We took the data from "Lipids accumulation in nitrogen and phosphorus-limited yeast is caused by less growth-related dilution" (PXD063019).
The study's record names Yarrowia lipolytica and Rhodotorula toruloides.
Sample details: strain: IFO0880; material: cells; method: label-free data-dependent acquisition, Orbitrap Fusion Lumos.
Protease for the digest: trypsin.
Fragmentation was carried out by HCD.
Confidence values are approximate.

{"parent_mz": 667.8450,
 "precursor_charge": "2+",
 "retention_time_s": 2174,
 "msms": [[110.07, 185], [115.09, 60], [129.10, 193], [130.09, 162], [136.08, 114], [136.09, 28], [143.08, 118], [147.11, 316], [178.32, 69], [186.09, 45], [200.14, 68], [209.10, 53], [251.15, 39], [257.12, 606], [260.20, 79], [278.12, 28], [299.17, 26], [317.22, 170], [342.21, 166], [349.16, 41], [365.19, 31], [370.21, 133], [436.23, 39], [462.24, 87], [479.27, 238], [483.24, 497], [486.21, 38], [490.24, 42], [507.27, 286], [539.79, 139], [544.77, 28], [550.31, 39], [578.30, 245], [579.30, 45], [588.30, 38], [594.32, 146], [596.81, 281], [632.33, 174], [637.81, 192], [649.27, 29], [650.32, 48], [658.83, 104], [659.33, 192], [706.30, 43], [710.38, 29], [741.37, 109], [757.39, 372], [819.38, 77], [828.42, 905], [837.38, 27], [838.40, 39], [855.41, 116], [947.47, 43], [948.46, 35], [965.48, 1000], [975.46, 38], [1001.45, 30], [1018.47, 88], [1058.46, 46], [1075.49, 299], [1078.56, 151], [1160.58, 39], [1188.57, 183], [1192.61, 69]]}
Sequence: AANLHAYNYGLK
Assignment confidence: 0.99
Modified residues: none
Calculated monoisotopic mass: 1333.6779 Da
Share of listed intensity explained: 90%
Backbone bonds with an ion: 11 of 11
Ions assigned: 110.07 -> immonium H, 115.09 -> a2+, 129.10 -> y1-H2O+, 130.09 -> y1-NH3+, 136.08 -> immonium Y, 143.08 -> b2+, 147.11 -> y1+, 186.09 -> internal AN, 209.10 -> internal HA, 251.15 -> internal LH, 257.12 -> b3+, 260.20 -> y2+, 278.12 -> internal YN, 299.17 -> internal ANL, 317.22 -> y3+, 342.21 -> a4+, 365.19 -> internal NLH, 370.21 -> b4+, 436.23 -> internal ANLH, 479.27 -> a5+, 483.24 -> y8++, 486.21 -> internal HAYN, 490.24 -> b5-NH3+, 507.27 -> b5+, 539.79 -> y9++, 550.31 -> a6+, 578.30 -> b6+, 588.30 -> y10-NH3++, 594.32 -> y5+, 596.81 -> y10++, 632.33 -> y11++, 658.83 -> parent-H2O++, 659.33 -> parent-NH3++, 741.37 -> b7+, 757.39 -> y6+, 828.42 -> y7+, 855.41 -> b8+, 948.46 -> y8-NH3+, 965.48 -> y8+, 1001.45 -> b9-NH3+, 1018.47 -> b9+, 1058.46 -> b10-NH3+, 1075.49 -> b10+, 1078.56 -> y9+, 1160.58 -> a11+, 1188.57 -> b11+, 1192.61 -> y10+